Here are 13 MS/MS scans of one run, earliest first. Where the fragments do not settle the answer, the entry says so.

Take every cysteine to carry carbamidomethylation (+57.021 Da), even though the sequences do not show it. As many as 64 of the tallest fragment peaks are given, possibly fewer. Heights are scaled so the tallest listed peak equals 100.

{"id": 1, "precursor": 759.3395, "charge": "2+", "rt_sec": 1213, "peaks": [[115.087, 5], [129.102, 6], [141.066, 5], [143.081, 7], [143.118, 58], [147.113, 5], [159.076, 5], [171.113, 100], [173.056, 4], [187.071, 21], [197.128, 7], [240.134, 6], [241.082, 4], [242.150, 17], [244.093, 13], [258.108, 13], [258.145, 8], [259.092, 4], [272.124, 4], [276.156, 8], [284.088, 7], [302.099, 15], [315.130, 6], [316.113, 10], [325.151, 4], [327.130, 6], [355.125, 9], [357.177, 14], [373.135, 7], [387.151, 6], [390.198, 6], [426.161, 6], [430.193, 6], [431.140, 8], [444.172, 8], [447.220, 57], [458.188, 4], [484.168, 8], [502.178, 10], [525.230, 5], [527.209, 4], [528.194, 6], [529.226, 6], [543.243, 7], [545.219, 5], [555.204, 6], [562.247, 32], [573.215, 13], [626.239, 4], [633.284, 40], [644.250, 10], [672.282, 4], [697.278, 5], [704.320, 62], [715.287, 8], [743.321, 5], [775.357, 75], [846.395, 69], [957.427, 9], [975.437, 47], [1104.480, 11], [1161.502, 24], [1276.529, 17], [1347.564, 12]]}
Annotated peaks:
115.087: int(AA-CO)
129.102: y1-H2O
143.081: int(AA)
143.118: a2
147.113: y1
159.076: int(AD-CO)
171.113: b2
173.056: int(DG)
187.071: int(AD)
241.082: int(EE-H2O)
242.150: b3
244.093: int(NE)
258.108: int(AAD)
258.145: y2-H2O
259.092: int(EE)
272.124: int(EAA)
276.156: y2
284.088: int(DGE-H2O)
302.099: int(DGE)
315.130: int(AADG)
316.113: int(GEE)
357.177: b4
373.135: int(ADGE)
387.151: int(GEEA)
390.198: y3
430.193: y4-NH3
431.140: int(DGEE)
447.220: y4
525.230: b6-H2O
543.243: b6
545.219: y5-NH3
562.247: y5
633.284: y6
672.282: b7
704.320: y7
743.321: b8
775.357: y8
846.395: y9
957.427: y10-H2O
975.437: y10
1104.480: y11
1161.502: y12
1276.529: y13
1347.564: y14
First choice: VAADGEEAAAADGNEK
Match confidence: 0.99

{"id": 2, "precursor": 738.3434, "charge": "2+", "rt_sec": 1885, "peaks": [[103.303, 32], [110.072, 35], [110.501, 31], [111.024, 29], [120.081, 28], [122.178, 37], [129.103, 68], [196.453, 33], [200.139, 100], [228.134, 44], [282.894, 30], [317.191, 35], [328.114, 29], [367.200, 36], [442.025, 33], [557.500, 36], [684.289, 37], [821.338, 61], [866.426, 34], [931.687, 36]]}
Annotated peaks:
110.072: imm(H)
129.103: y1-H2O
200.139: a2
228.134: b2
367.200: y3
684.289: y6
821.338: y7
First choice: NLEGQLHSDDYGK
Match confidence: 0.90

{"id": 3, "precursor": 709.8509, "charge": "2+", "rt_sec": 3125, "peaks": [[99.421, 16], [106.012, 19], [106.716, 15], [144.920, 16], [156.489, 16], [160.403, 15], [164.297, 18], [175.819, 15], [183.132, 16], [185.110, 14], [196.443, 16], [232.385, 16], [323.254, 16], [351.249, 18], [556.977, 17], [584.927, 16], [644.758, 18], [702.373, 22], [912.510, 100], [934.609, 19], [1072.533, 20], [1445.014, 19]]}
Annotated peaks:
702.373: y6
912.510: y8
1072.533: y9
First choice: ASSTCPINLDNVK
Match confidence: 0.90

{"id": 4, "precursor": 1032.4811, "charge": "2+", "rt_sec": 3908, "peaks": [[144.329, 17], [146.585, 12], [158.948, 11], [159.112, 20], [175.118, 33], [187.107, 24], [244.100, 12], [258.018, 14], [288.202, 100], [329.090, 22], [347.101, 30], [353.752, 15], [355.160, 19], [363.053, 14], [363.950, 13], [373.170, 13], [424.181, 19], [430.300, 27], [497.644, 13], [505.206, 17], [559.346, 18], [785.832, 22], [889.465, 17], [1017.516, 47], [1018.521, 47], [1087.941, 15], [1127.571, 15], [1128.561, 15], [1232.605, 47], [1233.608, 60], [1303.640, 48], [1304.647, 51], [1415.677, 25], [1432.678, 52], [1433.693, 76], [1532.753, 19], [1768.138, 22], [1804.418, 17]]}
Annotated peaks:
159.112: a2
187.107: b2
329.090: int(EGC-H2O)
347.101: int(EGC)
355.160: b4-H2O
373.170: b4
430.300: y4
559.346: y5
889.465: y8
1017.516: y10
1018.521: y10 iso1
1127.571: y11-H2O
1128.561: y11-NH3
1232.605: y12
1233.608: y12 iso1
1303.640: y13
1304.647: y13 iso1
1432.678: y14
1433.693: y14 iso1
First choice: SVEGCVEASQGATNDEGLLK
Match confidence: 0.90

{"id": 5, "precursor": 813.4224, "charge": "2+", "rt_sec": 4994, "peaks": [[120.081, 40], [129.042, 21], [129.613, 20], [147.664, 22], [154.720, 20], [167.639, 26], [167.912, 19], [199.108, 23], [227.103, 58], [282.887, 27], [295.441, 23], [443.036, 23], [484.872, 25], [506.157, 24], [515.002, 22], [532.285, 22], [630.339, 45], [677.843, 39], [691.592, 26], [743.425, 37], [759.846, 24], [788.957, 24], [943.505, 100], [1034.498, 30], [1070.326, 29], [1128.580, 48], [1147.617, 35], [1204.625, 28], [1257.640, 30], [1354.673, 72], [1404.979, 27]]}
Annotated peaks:
630.339: y5
677.843: y12++
743.425: y6
943.505: y8
1128.580: y10
1257.640: y11
1354.673: y12
First choice: ASLPEGQEAINPLMR
Match confidence: 0.90

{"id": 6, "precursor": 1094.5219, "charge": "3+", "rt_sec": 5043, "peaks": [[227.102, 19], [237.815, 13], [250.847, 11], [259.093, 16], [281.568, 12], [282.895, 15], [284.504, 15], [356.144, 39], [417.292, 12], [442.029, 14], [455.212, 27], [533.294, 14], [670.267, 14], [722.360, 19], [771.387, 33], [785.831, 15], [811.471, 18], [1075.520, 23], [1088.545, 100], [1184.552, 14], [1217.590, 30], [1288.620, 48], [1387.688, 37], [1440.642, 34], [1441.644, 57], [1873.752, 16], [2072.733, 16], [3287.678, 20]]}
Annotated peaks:
227.102: int(EP)
259.093: int(EE)
356.144: int(EPE)
455.212: int(PEEV)
533.294: y5
771.387: b7
1088.545: y10
1217.590: y11
1288.620: y12
1387.688: y13
1440.642: b14
1441.644: b14 iso1
First choice: AKLEEAEPDEAGAEPEEVVAEPETEVVESAK
Match confidence: 0.60

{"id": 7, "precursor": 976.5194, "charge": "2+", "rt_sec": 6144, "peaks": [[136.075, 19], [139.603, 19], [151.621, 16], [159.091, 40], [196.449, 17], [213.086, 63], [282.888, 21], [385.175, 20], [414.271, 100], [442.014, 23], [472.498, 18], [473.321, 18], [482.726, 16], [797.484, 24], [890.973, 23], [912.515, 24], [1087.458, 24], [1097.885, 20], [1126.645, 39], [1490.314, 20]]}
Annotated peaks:
385.175: b4
414.271: y4
797.484: y8
912.515: y9
1126.645: y11
First choice: TAPDPSASVTLDGVQVPLGK
Match confidence: 0.90

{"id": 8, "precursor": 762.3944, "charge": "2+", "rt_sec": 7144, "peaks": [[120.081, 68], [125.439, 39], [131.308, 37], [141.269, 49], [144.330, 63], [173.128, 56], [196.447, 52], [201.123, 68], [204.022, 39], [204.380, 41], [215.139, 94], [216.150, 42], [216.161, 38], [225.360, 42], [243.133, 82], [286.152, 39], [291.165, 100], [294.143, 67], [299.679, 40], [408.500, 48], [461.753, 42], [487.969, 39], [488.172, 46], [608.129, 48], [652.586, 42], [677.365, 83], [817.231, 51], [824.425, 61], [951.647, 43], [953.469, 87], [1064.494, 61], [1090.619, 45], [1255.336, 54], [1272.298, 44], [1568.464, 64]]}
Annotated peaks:
120.081: imm(F)
215.139: a2
243.133: b2
291.165: y3
677.365: y7
824.425: y8
953.469: y9
1064.494: y10-NH3
First choice: EISIQEFGVMVSGK
Match confidence: 0.90

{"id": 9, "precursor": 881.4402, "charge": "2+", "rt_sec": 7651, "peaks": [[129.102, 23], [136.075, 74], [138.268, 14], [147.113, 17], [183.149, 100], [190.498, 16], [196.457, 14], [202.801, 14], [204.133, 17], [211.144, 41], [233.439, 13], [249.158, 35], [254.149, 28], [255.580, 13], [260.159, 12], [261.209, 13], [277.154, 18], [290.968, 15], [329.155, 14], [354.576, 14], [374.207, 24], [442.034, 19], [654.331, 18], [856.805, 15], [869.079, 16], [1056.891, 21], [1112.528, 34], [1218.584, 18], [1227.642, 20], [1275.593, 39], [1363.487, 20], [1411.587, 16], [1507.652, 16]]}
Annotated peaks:
129.102: y1-H2O
136.075: imm(Y)
147.113: y1
249.158: a2
277.154: b2
374.207: b3
654.331: y5
1112.528: y9
1275.593: y10
First choice: YLPIYTDEIVNMYK
Match confidence: 0.90

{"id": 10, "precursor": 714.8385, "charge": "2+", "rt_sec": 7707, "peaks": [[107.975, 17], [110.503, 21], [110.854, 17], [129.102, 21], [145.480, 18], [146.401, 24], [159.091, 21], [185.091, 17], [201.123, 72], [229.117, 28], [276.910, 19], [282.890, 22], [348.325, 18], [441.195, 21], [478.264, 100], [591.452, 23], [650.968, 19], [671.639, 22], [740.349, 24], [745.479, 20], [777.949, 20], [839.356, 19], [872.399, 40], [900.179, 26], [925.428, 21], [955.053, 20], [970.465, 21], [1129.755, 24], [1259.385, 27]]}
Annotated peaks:
129.102: y1-H2O
201.123: a2
229.117: b2
441.195: b4-H2O
478.264: y4
740.349: y6
970.465: y8
First choice: DLETVMFDPSFK
Match confidence: 0.90

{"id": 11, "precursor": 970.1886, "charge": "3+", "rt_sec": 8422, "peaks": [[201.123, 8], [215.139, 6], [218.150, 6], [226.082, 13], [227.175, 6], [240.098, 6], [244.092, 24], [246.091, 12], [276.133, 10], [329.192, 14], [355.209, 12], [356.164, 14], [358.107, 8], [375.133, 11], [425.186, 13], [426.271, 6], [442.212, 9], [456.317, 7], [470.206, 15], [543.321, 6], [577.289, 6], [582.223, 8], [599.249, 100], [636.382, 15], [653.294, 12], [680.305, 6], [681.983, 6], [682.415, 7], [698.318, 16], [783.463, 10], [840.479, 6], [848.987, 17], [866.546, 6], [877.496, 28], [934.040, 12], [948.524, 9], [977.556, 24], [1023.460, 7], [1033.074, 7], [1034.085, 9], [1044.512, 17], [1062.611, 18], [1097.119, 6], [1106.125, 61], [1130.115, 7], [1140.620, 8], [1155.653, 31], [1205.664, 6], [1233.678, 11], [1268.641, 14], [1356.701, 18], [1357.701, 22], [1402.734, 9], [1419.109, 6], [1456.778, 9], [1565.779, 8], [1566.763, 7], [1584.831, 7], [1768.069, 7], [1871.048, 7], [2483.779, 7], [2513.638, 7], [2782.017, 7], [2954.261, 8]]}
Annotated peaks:
201.123: y2-NH3
218.150: y2
226.082: int(NE-H2O)
244.092: int(NE)
246.091: int(MN)
355.209: y3
356.164: b3
375.133: int(MNE)
442.212: a4
470.206: b4
582.223: b5-NH3
599.249: b5
636.382: y6
680.305: b6-H2O
698.318: b6
840.479: y15-NH3++
848.987: y15++
877.496: y16++
934.040: y17++
977.556: y18++
1062.611: y20++
1097.119: y21-H2O++
1106.125: y21++
1155.653: y22++
1233.678: y11
First choice: [Gln->pyro-Glu]-QLMNEVSGLSLGPPRLPVIQCPLAHAK
Match confidence: 0.99

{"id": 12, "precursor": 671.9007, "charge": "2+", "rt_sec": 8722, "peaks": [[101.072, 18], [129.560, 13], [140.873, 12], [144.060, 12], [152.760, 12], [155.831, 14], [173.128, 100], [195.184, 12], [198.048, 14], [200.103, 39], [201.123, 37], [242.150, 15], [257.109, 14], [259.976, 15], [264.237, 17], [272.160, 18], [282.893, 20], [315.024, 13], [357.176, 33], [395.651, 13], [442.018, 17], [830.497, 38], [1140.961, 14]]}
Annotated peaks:
101.072: imm(Q)
173.128: a2
201.123: b2
272.160: b3
357.176: int(LDQ)
830.497: y7
First choice: SIAQILDQLLTK
Match confidence: 0.90

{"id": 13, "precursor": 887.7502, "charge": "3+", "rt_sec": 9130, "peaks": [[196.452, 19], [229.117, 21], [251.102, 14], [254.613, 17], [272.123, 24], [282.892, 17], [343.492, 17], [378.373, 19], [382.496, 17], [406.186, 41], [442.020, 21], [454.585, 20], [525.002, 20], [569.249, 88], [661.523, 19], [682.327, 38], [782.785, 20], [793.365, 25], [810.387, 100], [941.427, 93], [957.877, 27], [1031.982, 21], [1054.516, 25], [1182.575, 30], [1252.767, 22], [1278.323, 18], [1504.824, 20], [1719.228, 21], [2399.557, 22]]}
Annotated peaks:
229.117: int(DL)
251.102: int(SY)
272.123: b3
406.186: y3
569.249: y4
682.327: y5
793.365: y6-NH3
810.387: y6
941.427: y7
1054.516: y8
1182.575: y9
First choice: GVDLDQLLDMSYEQLMQLYCAR
Match confidence: 0.90

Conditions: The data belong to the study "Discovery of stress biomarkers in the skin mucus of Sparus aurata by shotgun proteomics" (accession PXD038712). Biological source: Sparus aurata. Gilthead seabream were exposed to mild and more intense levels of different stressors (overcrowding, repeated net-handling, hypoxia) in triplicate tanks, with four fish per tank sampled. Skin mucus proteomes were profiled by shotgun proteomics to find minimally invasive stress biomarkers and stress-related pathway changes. Experimental condition: material: skin mucus; treatment: hypoxia. Proteolysis was carried out with trypsin. Run on Q Exactive.